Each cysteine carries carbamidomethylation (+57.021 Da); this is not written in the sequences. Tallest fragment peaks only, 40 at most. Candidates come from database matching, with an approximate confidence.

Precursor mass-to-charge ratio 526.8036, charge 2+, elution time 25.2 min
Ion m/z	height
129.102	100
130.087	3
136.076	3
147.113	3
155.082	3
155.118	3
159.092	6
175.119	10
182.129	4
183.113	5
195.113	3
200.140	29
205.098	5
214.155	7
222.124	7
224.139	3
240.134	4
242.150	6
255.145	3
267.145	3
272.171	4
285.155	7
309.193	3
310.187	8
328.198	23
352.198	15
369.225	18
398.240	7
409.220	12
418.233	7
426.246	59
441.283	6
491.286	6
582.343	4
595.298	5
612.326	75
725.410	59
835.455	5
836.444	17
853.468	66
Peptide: AKQLWGPPR
Confidence: 0.99
Theoretical neutral mass: 1051.5927 Da
Precursor error: -0.0 ppm
Share of listed intensity explained: 73%
Neutral mass: 1051.593 Da
Stretches of unproven order: none
Fragment assignments: 155.08 [int(GP)], 159.09 [immonium W], 175.12 [y1], 182.13 [b2-H2O], 183.11 [b2-NH3], 195.11 [int(PP)], 200.14 [b2], 214.16 [int(QL-CO)], 242.15 [int(QL)], 255.15 [y2-NH3], 272.17 [y2], 310.19 [b3-H2O], 328.20 [b3], 352.20 [y3-NH3], 369.23 [y3], 409.22 [y4-NH3], 426.25 [y4], 441.28 [b4], 491.29 [y8++], 595.30 [y5-NH3], 612.33 [y5], 725.41 [y6], 836.44 [y7-NH3], 853.47 [y7]

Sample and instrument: Sample conditions: run type: standard. Peptide fragmentation: HCD. The peptides are synthetic standards.